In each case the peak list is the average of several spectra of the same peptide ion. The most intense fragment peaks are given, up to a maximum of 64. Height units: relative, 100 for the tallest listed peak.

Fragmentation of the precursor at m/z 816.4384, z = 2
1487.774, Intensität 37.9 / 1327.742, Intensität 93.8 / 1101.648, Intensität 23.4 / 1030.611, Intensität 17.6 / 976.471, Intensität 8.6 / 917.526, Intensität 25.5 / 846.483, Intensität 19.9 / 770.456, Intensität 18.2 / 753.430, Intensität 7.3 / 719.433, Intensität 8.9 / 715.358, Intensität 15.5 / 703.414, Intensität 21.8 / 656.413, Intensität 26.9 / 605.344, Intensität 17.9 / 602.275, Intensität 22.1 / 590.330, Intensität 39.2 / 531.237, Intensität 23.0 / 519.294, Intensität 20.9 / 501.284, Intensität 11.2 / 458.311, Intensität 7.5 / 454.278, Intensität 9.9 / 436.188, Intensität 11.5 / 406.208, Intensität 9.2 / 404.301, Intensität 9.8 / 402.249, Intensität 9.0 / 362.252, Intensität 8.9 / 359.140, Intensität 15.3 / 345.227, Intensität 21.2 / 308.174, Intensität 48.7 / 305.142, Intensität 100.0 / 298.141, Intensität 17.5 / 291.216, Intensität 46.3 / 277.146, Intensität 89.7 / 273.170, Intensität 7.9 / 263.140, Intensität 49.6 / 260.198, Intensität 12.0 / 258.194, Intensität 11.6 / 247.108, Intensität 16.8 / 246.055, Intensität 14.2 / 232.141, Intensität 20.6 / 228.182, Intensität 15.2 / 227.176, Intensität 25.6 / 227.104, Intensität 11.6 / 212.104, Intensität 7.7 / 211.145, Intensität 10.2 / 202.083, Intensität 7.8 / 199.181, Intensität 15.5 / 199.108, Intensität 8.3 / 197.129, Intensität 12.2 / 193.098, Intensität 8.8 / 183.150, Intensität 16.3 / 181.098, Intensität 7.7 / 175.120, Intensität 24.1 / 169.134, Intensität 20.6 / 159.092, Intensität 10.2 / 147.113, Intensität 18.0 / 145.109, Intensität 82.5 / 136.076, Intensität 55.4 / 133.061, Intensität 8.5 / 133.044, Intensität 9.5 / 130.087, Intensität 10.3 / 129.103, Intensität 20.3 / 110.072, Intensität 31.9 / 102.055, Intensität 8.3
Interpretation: [iTRAQ4plex]-C[Carbamidomethyl]PEALFNPTLIGR [confident]
Mods: an iTRAQ 4-plex tag on the N-terminus and carbamidomethylation on C1 | Calculated monoisotopic mass: 1630.8623 Da | Protein: Actin-2 (ACT2, Q8ILW9) | Protein's organism: Plasmodium falciparum | Order not shown by the fragments: P2-E3, P8-T9
Fragment ions: b1 at 305.142, y12 at 1327.742, a1 at 277.146, intact tag at 145.109, y6 at 656.413, y8 at 917.526, y1 at 175.120, y10 at 1101.648, b3 at 531.237, b4 at 602.275, y3 at 345.227, y2 at 232.141, y7 at 770.456, y9 at 1030.611, int(PEA) at 298.141, b5 at 715.358, immonium C(cam) at 133.044, b7 at 976.471, immonium E at 102.055, y4 at 458.311, y7-NH3 at 753.430

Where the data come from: Sample species: Plasmodium falciparum. Tandem mass spectra were obtained by HCD.